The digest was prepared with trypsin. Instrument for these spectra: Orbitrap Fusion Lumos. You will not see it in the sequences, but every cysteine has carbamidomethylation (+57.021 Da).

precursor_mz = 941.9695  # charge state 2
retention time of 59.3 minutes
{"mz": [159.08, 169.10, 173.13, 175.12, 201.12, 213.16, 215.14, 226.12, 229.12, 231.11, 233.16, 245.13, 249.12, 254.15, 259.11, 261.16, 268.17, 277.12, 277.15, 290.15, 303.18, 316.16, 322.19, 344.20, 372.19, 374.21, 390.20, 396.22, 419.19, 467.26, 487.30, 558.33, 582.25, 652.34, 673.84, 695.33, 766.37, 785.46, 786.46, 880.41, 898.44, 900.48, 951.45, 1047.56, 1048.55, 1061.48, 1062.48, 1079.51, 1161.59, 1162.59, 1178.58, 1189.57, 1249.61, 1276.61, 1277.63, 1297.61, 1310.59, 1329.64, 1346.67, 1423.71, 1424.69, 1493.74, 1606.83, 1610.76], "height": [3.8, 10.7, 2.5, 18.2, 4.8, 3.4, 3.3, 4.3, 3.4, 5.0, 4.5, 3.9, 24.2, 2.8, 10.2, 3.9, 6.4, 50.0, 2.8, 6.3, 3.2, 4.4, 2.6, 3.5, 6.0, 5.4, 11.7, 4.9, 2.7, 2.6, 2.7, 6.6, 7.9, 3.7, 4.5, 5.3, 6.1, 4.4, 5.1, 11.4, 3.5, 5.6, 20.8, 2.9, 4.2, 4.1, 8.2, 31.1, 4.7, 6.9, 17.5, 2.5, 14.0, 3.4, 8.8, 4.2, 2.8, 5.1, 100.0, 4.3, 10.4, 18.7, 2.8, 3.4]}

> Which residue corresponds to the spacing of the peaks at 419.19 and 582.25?
A difference of 163.06 is observed; it matches tyrosine (Y), residue mass 163.06.

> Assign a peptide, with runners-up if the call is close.
#1 EFIFPAVQANAIYEDR - very high

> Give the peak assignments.
175.12 is y1, 290.15 is y2, 419.19 is y3, 582.25 is y4, 695.33 is y5, 766.37 is y6, 880.41 is y7, 951.45 is y8, 1079.51 is y9, 1178.58 is y10, 1249.61 is y11, 1346.67 is y12, 673.84 is y12^2+, 1493.74 is y13, 1606.83 is y14, 277.12 is b2, 390.20 is b3, 1062.48 is y9-NH3, 1329.64 is y12-NH3, 259.11 is b2-H2O, 372.19 is b3-H2O, 249.12 is a2, 169.10 is internal PA, 233.16 is internal FI-CO, 245.13 is internal FP, 261.16 is internal FI, 268.17 is internal PAV, 277.15 is internal IY, 396.22 is internal PAVQ, 467.26 is internal PAVQA

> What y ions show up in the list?
y1, y2, y3, y4, y5, y6, y7, y8, y9, y10, y11, y12, y13 and y14.

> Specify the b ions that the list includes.
b2 and b3.

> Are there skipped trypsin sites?
Missed sites: 0.